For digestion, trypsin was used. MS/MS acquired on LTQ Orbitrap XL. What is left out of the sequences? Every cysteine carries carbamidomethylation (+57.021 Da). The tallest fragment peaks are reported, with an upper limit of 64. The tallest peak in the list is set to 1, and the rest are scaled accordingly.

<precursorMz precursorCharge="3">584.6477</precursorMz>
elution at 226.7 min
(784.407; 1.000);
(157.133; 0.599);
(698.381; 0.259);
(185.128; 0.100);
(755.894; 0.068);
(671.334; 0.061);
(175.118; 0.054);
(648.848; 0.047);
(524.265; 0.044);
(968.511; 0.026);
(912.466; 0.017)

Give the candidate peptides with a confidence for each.
AIGDVLRDQLFFMAR
Confidence: confident, 99%

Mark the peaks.
175.12 y1
524.27 y4
671.33 y5
784.41 y6
912.47 y7
648.85 y10++
698.38 y11++
755.89 y12++
185.13 b2
968.51 b9
157.13 a2

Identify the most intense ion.
The identity of the m/z 784.407 peak is y6: the last 6 residues (LFFMAR), charge 1+.

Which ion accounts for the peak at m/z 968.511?
m/z 968.511 is b9: the first 9 residues (AIGDVLRDQ), charge 1+.

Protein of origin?
DUF934 domain-containing protein (PP_2370, Q88KC0), residues 108 to 122.